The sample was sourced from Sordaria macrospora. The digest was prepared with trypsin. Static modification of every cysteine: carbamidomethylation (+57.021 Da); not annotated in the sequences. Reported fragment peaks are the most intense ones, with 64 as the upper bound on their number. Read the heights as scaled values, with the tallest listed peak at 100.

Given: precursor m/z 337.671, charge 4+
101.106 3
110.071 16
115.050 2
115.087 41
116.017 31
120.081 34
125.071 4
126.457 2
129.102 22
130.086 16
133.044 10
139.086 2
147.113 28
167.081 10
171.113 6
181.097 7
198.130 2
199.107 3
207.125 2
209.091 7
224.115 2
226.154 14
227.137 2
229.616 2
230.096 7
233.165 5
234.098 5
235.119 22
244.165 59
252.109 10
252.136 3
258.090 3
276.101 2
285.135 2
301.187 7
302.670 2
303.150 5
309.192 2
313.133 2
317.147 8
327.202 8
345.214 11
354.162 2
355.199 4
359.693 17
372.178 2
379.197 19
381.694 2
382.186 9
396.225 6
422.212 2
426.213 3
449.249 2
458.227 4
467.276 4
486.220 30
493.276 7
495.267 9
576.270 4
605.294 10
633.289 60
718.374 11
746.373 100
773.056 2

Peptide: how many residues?
Peptide length = 12 residues.

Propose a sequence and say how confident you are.
GGHPHFIPCTPK
P(correct): 0.99

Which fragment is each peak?
b7	746.373
b6	633.289
y2	244.165
imm(F)	120.081
b5	486.220
y1	147.113
y1-H2O	129.102
HP internal	235.119
imm(H)	110.071
y1-NH3	130.086
y2-H2O	226.154
a7	718.374
y3	345.214
imm(C(cam))	133.044
b3	252.109
a6	605.294
PHF internal	382.186
y3-H2O	327.202
b6²⁺	317.147
TP-H2O internal	181.097
PC-CO internal	230.096
TP-CO internal	171.113
b3-H2O	234.098
a5	458.227
TP internal	199.107
imm(K)	101.106
PC internal	258.090
b2	115.050
a3	224.115
y2-NH3	227.137
HP-CO internal	207.125
b8²⁺	422.212
HF internal	285.135
HPH internal	372.178